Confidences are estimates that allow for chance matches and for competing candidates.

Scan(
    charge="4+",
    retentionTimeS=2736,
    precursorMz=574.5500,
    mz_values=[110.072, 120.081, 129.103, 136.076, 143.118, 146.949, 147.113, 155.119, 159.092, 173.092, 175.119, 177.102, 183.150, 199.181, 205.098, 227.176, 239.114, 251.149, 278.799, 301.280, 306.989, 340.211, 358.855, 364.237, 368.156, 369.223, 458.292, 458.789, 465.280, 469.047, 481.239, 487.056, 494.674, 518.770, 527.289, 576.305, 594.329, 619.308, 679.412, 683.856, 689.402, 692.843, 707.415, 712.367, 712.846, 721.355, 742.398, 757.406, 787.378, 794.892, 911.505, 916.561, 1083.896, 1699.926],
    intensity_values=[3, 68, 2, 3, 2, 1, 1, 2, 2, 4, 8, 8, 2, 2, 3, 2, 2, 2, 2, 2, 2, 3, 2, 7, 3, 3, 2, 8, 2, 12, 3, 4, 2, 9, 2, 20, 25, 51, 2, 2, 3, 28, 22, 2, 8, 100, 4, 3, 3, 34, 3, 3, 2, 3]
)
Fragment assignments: 175.12 [y1], 518.77 [y7²⁺], 619.31 [y9²⁺], 692.84 [y10²⁺], 721.36 [y11²⁺], 481.24 [y11³⁺], 794.89 [y12²⁺], 227.18 [b2], 364.24 [b3], 465.28 [b4], 594.33 [b5], 707.42 [b6], 911.51 [b8], 742.40 [y5-NH3], 712.85 [y11-NH3²⁺], 576.31 [b5-H2O], 689.40 [b6-H2O], 199.18 [a2], 679.41 [a6], 177.10 [int FG-CO], 205.10 [int FG], 239.11 [int HT], 251.15 [int IH], 368.16 [int HTE], 110.07 [Imm-H], 120.08 [Imm-F], 136.08 [Imm-Y], 159.09 [Imm-W]
Candidates, best first:
* IIHTEIFGFSNNYWELRR: 0.99
Chemical formula: C107H155N29O28 | Bonds covered: 10 of 17 | Source protein: Sister chromatid cohesion protein DCC1 (DSCC1, Q9BVC3) | Residues: 113-130 | Taxon: Homo sapiens | Precursor neutral mass: 2294.171 Da | Stretches of unproven order: S10-N11, N12-R17

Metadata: The sample was sourced from Homo sapiens. Fragmentation technique: HCD.